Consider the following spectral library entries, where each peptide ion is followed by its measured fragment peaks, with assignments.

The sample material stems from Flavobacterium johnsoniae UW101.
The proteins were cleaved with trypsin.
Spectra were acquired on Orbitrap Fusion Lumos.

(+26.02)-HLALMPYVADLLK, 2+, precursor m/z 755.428
1497.505;11, 1346.774;12 y12, 1233.691;49 y11, 1162.658;17 y10
1137.577;54 b10, 1049.561;17 y9, 1024.068;11, 979.710;10
918.528;58 y8, 852.446;36 b7, 592.329;46 b5, 564.334;17 a5
559.343;16 y5, 546.257;35 internal-PYVAD, 476.261;15 b8^2, 461.288;56 b4
433.293;15 a4, 373.281;17 y3, 360.193;16 internal-PYV, 348.203;89 b3
345.194;13 b6^2, 286.139;9 internal-VAD, 277.166;83 b2, 261.123;17 internal-PY
260.197;30 y2, 249.171;33 a2, 233.128;13 internal-PY-CO, 193.120;9
178.208;19, 171.113;8 internal-VA, 164.082;100 b1, 161.935;8
157.258;8, 147.113;19 y1, 144.312;6, 143.734;8
136.087;48 a1, 136.075;12 immonium Y, 134.481;7, 131.836;7
131.362;8, 130.086;13 y1-NH3, 129.102;21 y1-H2O
Confidence: fairly high, 90%

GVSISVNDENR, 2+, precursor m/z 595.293
1033.493;18 y9, 974.523;23, 946.459;9 y8, 891.385;8
861.443;15, 860.477;11, 833.375;100 y7, 783.920;9
747.331;28, 746.342;14 y6, 708.524;8, 647.276;19 y5
633.360;15, 616.327;7, 587.789;21, 502.735;9
418.243;7, 418.205;10 y3, 344.237;7, 332.878;7
284.806;7, 248.532;7, 248.160;7, 244.129;20 b3
243.751;7, 228.297;7, 226.119;13 b3-H2O, 215.139;11
203.031;12, 187.144;46, 176.150;7, 175.118;10 y1
173.128;26, 159.112;8, 159.077;6, 157.097;8 b2
147.674;7, 147.113;12, 143.118;6, 136.075;11
135.634;6, 134.178;5, 129.102;42 a2, 129.098;5
120.081;5, 110.071;6
Confidence: high, 99%

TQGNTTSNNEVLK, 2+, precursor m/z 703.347
1176.583;100 y11, 1159.553;17 y11-NH3, 1119.557;17 y10, 1015.371;11
1005.519;27 y9, 914.385;10, 904.567;11, 904.471;46 y8
803.425;39 y7, 797.669;11, 644.320;13, 614.243;10
554.972;10, 534.282;9, 521.785;10, 468.680;10
359.265;15 y3, 287.135;16 b3, 260.196;28 y2, 230.113;90 b2
197.585;10, 195.076;38, 172.213;9, 163.283;8
163.258;9, 148.027;7, 147.112;25 y1, 145.816;7
136.125;7, 131.312;7, 130.086;10 y1-NH3, 129.102;16 y1-H2O
122.386;6
Confidence: high, 99%